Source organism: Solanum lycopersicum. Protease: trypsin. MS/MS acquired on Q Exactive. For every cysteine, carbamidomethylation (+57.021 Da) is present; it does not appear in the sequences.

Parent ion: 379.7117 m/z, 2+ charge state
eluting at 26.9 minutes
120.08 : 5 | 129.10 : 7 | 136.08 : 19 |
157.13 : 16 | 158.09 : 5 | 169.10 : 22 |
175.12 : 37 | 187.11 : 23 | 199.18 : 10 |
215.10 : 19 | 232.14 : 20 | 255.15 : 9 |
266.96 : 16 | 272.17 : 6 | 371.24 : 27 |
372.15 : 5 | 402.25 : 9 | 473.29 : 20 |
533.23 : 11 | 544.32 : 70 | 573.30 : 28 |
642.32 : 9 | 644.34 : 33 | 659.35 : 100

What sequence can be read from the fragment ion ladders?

Given a precursor m/z of 379.7117 and a charge of 2+, the neutral mass equals 757.409 Da.

Series: y; read from: C-terminus; start: water plus a proton (19.018):
y1 175.12: +156.10 = R
y3 402.25: +227.13 = possibly A + R, or L/I + N, or Q + V (order not shown)
y4 473.29: +71.04 = A
y5 544.32: +71.03 = A
y6 659.35: +115.03 = D
From: last y ion; to: whole peptide (MH+); difference: 99.07 = V

That gives VDAA[227.13 Da]R; these steps do not settle the rest.

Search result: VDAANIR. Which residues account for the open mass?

227.13 Da is NI, whose residues add up to 227.127.
Total: 757.408 Da calculated, 757.409 Da from the precursor.

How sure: 0.99
Annotated peaks:
y1-17 158.09
y1 175.12
a2 187.11
b2 215.10
int(DAAN) 372.15
y3 402.25
y4 473.29
y5 544.32
y6-17 642.32
y6 659.35